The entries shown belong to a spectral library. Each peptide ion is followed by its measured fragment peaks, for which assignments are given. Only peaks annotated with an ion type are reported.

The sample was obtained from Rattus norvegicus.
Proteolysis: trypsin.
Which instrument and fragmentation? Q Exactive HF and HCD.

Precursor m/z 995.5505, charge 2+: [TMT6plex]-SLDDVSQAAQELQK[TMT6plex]
	230.1706[667] <intact tag>
	289.2083[42] <a1>
	317.2026[197] <b1>
	376.2757[642] <y1>
	402.2904[50] <a2>
	430.2880[175] <b2>
	487.3093[42] <y2-NH3>
	504.3355[384] <y2>
	545.3138[699] <b3>
	617.4200[346] <y3>
	660.3417[999] <b4>
	746.4631[207] <y4>
	759.4106[394] <b5>
	846.4445[152] <b6>
	874.5208[204] <y5>
	945.5593[328] <y6>
	956.4958[56] <b7-H2O>
	974.5015[269] <b7>
	986.5454[450] <prec-H2O++>
	987.0389[710] <prec-NH3++>
	1016.5961[289] <y7>
	1045.5396[283] <b8>
	1116.5714[194] <b9>
	1144.6512[127] <y8>
	1231.6862[403] <y9>
	1244.6412[133] <b10>
	1330.7598[370] <y10>
	1373.6752[192] <b11>
	1445.7783[333] <y11>
	1560.8044[83] <y12>
	1673.8971[58] <y13>
Chance of being right: 0.99

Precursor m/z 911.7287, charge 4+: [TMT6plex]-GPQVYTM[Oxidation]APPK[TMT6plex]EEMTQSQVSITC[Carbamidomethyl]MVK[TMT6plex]
	104.0534[141] <M immonium>
	136.0760[131] <Y immonium>
	216.0988[89] <internal-QS>
	230.1702[156] <intact tag>
	262.0864[101] <internal-TC[Carbamidomethyl]>
	376.2761[999] <y1>
	383.7121[68] <y4++>
	434.2360[77] <y5++>
	475.3448[741] <y2>
	512.3084[88] <b3>
	606.3860[499] <y3>
	611.3724[283] <b4>
	766.4175[592] <y4>
	774.4378[240] <b5>
	822.9626[70] <b11++>
	857.4792[143] <b6-H2O>
	858.4646[69] <b6-NH3>
	867.4648[904] <y5>
	875.4857[208] <b6>
	887.4836[71] <b12++>
	980.5533[148] <y6>
	1017.5284[100] <b14++>
	1022.5249[60] <b7>
	1067.5820[478] <y7>
	1068.0482[97] <b15++>
	1093.5604[242] <b8>
	1132.0848[219] <b16++>
	1175.5983[113] <b17++>
	1239.6311[204] <b18++>
	1289.1555[115] <b19++>
	1323.6727[122] <b20-H2O++>
Chance of being right: 0.98

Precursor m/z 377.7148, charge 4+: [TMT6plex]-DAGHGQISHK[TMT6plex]
	101.0716[39] <Q immonium>
	110.0718[999] <H immonium>
	158.0928[42] <internal-GQ-CO>
	186.0875[100] <internal-GQ>
	225.0989[43] <internal-SH>
	230.1706[265] <intact tag>
	257.1711[89] <y2++>
	266.1252[25] <internal-AGH>
	300.6890[61] <y3++>
	305.6619[36] <b4++>
	334.1714[62] <b5++>
	345.2004[229] <b1>
	345.8704[43] <y7+++>
	357.2341[66] <y4++>
	373.2165[24] <prec-H2O++++>
	398.2018[160] <b6++>
	416.2361[70] <b2>
	449.7703[82] <y6++>
	454.7455[25] <b7++>
	473.2573[272] <b3>
	489.2570[45] <b8-H2O++>
	498.2647[23] <b8++>
	513.3356[112] <y2>
	582.3528[24] <y3-H2O>
Chance of being right: 0.99

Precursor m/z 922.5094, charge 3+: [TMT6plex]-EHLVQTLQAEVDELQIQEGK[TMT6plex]
	101.0714[63] <Q immonium>
	110.0716[84] <H immonium>
	230.1703[117] <intact tag>
	242.1500[118] <internal-LQ>
	245.0771[55] <internal-DE>
	329.1456[61] <internal-QAE>
	376.2750[156] <y1>
	418.7451[117] <b5++>
	433.2977[547] <y2>
	460.2641[295] <b6-H2O++>
	469.2699[160] <b6++>
	496.2732[86] <b2>
	516.8062[124] <b7-H2O++>
	525.8116[100] <b7++>
	562.3400[420] <y3>
	589.8406[375] <b8++>
	609.3561[135] <b3>
	625.3597[348] <b9++>
	672.3903[78] <y4-H2O>
	673.3764[137] <y4-NH3>
	681.3680[53] <b10-NH3++>
	689.8808[465] <b10++>
	690.3947[999] <y4>
	708.4250[251] <b4>
	739.4156[143] <b11++>
	757.4180[72] <y18+++>
	796.9290[296] <b12++>
	803.4835[518] <y5>
	836.4838[158] <b5>
	861.4502[373] <b13++>
	914.5204[105] <y6-NH3>
	917.9944[105] <b14++>
	919.5149[56] <b6-H2O>
	931.5416[308] <y6>
	937.5296[90] <b6>
	982.0222[111] <b15++>
	1044.6274[129] <y7>
	1050.6149[162] <b7>
	1173.6732[61] <y8>
	1178.6730[126] <b8>
	1249.7170[62] <b9>
	1288.6968[137] <y9>
	1378.7601[68] <b10>
	1387.7665[49] <y10>
Chance of being right: 0.98

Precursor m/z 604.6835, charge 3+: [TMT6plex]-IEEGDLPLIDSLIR
	102.0555[19] <E immonium>
	175.1198[102] <y1>
	183.1496[265] <internal-LP-CO>
	211.1446[181] <internal-LP>
	230.1705[132] <intact tag>
	271.1768[33] <y2-NH3>
	288.2031[59] <y2>
	298.1390[23] <internal-IDS-H2O>
	315.2589[21] <a1>
	316.1534[22] <internal-IDS>
	343.2550[58] <b1>
	401.2887[20] <y3>
	439.2555[28] <internal-DLPL>
	463.7880[92] <y8++>
	472.2974[64] <b2>
	488.3203[238] <y4>
	601.3383[60] <b3>
	658.3631[50] <b4>
	716.4319[400] <y6>
	773.3900[999] <b5>
	829.5207[239] <y7>
	858.4775[38] <a6>
	886.4733[399] <b6>
	926.5707[409] <y8>
	1096.6100[41] <b8>
Chance of being right: 0.99

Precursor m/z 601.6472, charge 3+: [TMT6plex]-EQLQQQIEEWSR
	101.0714[536] <Q immonium>
	159.0918[672] <W immonium>
	175.1196[181] <y1>
	230.1704[828] <intact tag>
	262.1524[146] <y2>
	359.2148[160] <b1>
	448.2350[190] <y3>
	487.2711[999] <b2>
	572.3647[179] <a3>
	577.2684[213] <y4>
	706.3184[481] <y5>
	728.4141[584] <b4>
	819.4026[485] <y6>
	856.4803[137] <b5>
	947.4631[179] <y7>
	1075.5100[108] <y8>
Chance of being right: 0.99